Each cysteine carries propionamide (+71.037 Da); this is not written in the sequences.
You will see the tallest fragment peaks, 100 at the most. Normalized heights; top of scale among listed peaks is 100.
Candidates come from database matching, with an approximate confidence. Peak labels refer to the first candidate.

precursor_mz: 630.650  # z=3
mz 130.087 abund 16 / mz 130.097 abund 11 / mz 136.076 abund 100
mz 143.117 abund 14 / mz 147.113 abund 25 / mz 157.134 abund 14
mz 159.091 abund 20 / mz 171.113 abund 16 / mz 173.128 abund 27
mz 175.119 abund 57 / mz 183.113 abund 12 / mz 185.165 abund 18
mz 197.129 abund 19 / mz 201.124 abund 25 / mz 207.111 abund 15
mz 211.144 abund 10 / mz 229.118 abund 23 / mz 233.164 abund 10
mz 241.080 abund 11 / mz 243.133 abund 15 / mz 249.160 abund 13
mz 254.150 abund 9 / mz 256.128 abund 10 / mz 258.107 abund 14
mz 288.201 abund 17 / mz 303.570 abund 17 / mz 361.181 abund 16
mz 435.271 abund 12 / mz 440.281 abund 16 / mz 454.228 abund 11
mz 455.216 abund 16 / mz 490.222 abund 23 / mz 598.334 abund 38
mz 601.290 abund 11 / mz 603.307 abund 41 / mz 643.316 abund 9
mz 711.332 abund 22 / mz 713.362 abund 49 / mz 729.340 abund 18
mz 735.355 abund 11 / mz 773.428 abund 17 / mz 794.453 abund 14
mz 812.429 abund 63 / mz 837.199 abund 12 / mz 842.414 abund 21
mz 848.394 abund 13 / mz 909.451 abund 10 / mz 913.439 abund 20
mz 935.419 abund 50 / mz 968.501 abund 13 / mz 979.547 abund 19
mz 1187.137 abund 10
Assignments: {"175.119": "y1", "361.181": "y3", "490.222": "y4", "603.307": "y5", "848.394": "y7", "935.419": "y8", "258.107": "b2", "729.340": "b6", "842.414": "b7", "241.080": "b2-NH3", "454.228": "b4-H2O", "455.216": "b4-NH3", "711.332": "b6-H2O"}
Call: QETIEQLLSNMLEGER
Assignment confidence: 99%
Close rivals: -
Calculated monoisotopic mass: 1888.9200 Da
Explained intensity: 29%
Cleavages seen: 9 of 15
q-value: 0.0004
Measured neutral mass: 1888.928 Da
Stretches of unproven order: Q1-E2, T3-Q6, N10-M11, G14-E15

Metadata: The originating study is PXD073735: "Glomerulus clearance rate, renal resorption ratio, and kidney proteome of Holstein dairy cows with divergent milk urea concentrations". Sample: Bos taurus. Conditions of this sample: strain: German Holstein; material: kidney cortex and medulla; medium: total mixed ration, 15% crude protein. Digestion enzyme: trypsin. Spectra from Q Exactive HF.